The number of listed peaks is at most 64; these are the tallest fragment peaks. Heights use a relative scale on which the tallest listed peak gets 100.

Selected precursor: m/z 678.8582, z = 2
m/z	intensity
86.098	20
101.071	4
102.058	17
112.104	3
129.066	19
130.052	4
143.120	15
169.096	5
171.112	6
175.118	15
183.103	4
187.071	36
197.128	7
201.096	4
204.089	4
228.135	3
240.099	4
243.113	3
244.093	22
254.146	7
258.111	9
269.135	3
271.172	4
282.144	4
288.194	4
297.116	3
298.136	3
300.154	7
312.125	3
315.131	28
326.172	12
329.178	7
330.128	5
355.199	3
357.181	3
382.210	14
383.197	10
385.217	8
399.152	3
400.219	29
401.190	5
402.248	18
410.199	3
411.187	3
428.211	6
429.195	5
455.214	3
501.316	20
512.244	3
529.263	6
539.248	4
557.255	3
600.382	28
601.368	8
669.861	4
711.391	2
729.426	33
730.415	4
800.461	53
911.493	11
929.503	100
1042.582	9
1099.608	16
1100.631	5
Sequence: AGEGIEAEVVNLR
Estimated confidence: 0.99
Modifications: none | Elemental formula: C57H97N17O21 | Mass error: -1.9 ppm | Protein: Pyruvate dehydrogenase E1 component subunit beta (LOC412522, A0A7M7RBA3) | Position in protein: 254-266 | Species: Apis mellifera | Residues whose order the peaks leave open: A1-G2, N11-L12
Identified fragments: 175.118 = y1, 402.248 = y3, 501.316 = y4, 600.382 = y5, 729.426 = y6, 800.461 = y7, 929.503 = y8, 1042.582 = y9, 1099.608 = y10, 129.066 = b2, 258.111 = b3, 315.131 = b4, 428.211 = b5, 557.255 = b6, 271.172 = y2-17, 385.217 = y3-17, 911.493 = y8-18, 240.099 = b3-18, 297.116 = b4-18, 410.199 = b5-18, 539.248 = b6-18, 101.071 = a2, 400.219 = a5, 529.263 = a6, 669.861 = prec-18^2, 143.120 = internal-GI-28, 171.112 = internal-GI, 187.071 = internal-GE, 228.135 = internal-NL, 244.093 = internal-GEG, 282.144 = internal-EGI-18, 300.154 = internal-EGI, 330.128 = internal-EAE, 357.181 = internal-GEGI, 429.195 = internal-EGIE, 86.098 = immonium L/I, 102.058 = immonium E

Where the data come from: Sample from Apis mellifera. Recorded for this sample: material: sperm; time: adult male, 2-3 weeks after emergence; method: MudPIT, strong cation exchange then C18, Agilent QTOF. The protease used was trypsin.